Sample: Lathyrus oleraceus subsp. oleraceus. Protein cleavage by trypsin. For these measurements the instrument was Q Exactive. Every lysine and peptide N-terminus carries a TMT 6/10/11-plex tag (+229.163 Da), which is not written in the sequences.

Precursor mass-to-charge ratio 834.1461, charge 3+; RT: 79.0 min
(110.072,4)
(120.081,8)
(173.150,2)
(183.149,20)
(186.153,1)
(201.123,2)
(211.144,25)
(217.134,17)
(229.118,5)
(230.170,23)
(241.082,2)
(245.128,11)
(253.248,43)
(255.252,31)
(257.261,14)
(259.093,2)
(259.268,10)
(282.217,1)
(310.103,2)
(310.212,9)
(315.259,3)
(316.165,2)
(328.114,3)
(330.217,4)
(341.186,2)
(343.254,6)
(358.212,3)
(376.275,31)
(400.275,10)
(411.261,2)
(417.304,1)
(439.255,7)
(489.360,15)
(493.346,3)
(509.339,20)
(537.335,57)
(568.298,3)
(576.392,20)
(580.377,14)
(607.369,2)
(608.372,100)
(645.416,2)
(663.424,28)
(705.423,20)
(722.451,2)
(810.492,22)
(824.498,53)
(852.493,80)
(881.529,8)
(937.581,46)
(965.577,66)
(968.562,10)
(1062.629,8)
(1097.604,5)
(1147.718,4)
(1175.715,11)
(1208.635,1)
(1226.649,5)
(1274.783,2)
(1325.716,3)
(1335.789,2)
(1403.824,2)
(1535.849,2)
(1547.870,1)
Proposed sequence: LGHAPFIPLVEESAFSSLK
Confidence in the match: 99%
Calculated mass: 2499.4143 Da
Bonds covered: 18 of 18
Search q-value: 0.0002
Source protein: Elongation factor 1-gamma (KIW84_015908, A0A9D5BRZ7)
Residues: 116-134
Species: Pisum sativum
Neutral mass: 2499.416 Da
Ion assignments: 608.372 -> b(4)+, 852.493 -> b(6)+, 965.577 -> b(7)+, 537.335 -> b(3)+, 824.498 -> a(6)+, 937.581 -> a(7)+, 376.275 -> y(1)+, 663.424 -> y(4)+, 211.144 -> IP internal, 230.170 -> tag ion, 810.492 -> y(5)+, 509.339 -> a(3)+, 705.423 -> b(5)+, 576.392 -> y(3)+, 183.149 -> IP-CO internal, 217.134 -> PF-CO internal, 489.360 -> y(2)+, 580.377 -> a(4)+, 245.128 -> PF internal, 1175.715 -> b(9)+, 400.275 -> b(2)+, 968.562 -> y(7)+, 310.212 -> PLV internal, 881.529 -> y(6)+, 120.081 -> imm(F), 1062.629 -> b(8)+, 439.255 -> PLVE internal, 343.254 -> b(1)+, 1226.649 -> y(9)+, 1097.604 -> y(8)+, 229.118 -> VE internal, 110.072 -> imm(H), 1147.718 -> a(9)+, 1325.716 -> y(10)+, 568.298 -> PLVEE internal, 315.259 -> a(1)+, 358.212 -> PFI internal, 201.123 -> SL internal, 1535.849 -> y(12)+, 316.165 -> APF internal, 1274.783 -> b(10)+, 645.416 -> y(4)-H2O+, 1403.824 -> b(11)+, 241.082 -> EE-H2O internal, 259.093 -> EE internal, 1208.635 -> y(9)-H2O+